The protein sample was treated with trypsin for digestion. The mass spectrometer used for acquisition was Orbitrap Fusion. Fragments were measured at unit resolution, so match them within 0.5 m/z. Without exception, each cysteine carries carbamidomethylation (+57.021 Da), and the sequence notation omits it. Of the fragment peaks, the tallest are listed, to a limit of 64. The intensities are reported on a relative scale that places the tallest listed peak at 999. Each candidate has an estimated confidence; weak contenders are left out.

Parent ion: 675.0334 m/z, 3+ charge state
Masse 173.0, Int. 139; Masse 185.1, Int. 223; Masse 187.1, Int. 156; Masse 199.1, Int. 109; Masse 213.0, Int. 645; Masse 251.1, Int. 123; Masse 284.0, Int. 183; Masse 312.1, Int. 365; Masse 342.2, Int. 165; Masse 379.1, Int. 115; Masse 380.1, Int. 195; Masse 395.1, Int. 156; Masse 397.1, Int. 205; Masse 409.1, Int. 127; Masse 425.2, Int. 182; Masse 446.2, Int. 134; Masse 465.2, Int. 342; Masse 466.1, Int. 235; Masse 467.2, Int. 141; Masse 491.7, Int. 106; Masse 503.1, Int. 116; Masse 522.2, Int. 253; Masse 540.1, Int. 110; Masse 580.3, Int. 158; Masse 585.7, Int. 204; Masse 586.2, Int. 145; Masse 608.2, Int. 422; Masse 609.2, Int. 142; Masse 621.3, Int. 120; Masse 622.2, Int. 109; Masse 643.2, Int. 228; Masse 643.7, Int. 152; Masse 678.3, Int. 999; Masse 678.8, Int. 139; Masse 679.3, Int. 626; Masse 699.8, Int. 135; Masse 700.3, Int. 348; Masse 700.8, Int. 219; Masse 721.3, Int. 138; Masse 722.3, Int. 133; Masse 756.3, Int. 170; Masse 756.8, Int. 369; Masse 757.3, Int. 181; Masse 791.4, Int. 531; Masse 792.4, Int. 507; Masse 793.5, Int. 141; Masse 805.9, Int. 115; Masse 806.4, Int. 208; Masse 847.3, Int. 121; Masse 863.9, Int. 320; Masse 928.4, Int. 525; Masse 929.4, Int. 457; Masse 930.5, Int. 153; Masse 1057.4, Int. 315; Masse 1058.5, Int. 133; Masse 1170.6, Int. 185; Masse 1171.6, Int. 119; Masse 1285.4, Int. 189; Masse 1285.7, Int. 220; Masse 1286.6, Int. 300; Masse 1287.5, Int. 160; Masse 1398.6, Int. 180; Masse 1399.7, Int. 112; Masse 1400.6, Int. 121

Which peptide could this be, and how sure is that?
- EAPDVIIDLEHLGVLFSR (almost certain)

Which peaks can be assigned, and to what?
a2 (173.0); b4-H2O (395.1); y3 (409.1); y4 (522.2); y10^2 (585.7); y5 (621.3); y11^2 (643.2); y6 (678.3); y12^2 (700.3); y13^2 (756.8); y7 (791.4); y14^2 (806.4); y15^2 (863.9); y8 (928.4); y9 (1057.4); y9 iso1 (1058.5); y10 (1170.6); y10 iso1 (1171.6); y11 (1285.7); y12 (1398.6); y12 iso1 (1399.7)

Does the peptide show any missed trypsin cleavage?
It has none.

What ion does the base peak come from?
m/z 678.3 is y6: the last 6 residues (GVLFSR), charge 1+.